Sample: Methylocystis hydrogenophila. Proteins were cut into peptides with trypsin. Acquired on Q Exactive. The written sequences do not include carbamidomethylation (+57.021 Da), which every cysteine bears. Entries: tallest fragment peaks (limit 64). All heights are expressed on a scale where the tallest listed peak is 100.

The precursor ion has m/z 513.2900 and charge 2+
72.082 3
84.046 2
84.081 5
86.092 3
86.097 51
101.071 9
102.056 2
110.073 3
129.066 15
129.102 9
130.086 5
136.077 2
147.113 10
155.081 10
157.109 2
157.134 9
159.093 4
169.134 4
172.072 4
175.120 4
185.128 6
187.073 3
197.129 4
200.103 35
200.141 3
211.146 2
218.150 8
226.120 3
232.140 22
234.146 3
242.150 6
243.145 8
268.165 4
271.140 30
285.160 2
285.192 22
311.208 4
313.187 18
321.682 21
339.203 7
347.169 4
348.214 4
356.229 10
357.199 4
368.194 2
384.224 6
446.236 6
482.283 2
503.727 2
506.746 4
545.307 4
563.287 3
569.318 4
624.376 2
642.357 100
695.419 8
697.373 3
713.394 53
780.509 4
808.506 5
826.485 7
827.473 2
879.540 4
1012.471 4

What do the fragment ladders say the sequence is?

Neutral mass 1024.565 Da (precursor m/z 513.2900, 2+).

Reading from the C-terminal end, the y series starts at water plus a proton (19.018):
y1 175.120: +156.102 = R
y2 232.140: +57.020 = G
y3 347.169: +115.029 = D
y4 446.236: +99.067 = V
y5 545.307: +99.071 = V
y6 642.357: +97.050 = P
y7 713.394: +71.037 = A
y8 826.485: +113.091 = L/I
MH+ exceeds the last y ion by 199.09, corresponding to maybe A + Q; order not shown

Here is the b series, read from the N-terminus and starting from a proton (1.007):
b? 129.066: +128.059 = maybe Q, or A + G; order not shown
b? 200.103: +71.037 = A
b? 313.187: +113.084 = L/I
b? 384.224: +71.037 = A

Putting the steps together: [gap 128.059]ALAPVVDGR. This is not a full sequence. L is written for L/I.

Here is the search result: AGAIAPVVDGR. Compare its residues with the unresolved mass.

128.059: AG, 128.059 by calculation
Its calculated mass is 1024.567 Da, and the precursor gives 1024.565.

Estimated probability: 99%
Fragment matches:
175.12	y1
232.14	y2
347.17	y3
446.24	y4
545.31	y5
642.36	y6
321.68	y6²⁺
713.39	y7
357.20	y7²⁺
826.49	y8
129.07	b2
200.10	b3
313.19	b4
384.22	b5
157.11	y1-H2O
101.07	a2
285.19	a4
356.23	a5
157.13	internal-AI-CO
169.13	internal-PV-CO
185.13	internal-AI
197.13	internal-PV
242.15	internal-GAI
268.17	internal-APV
72.08	V immonium
86.10	L/I immonium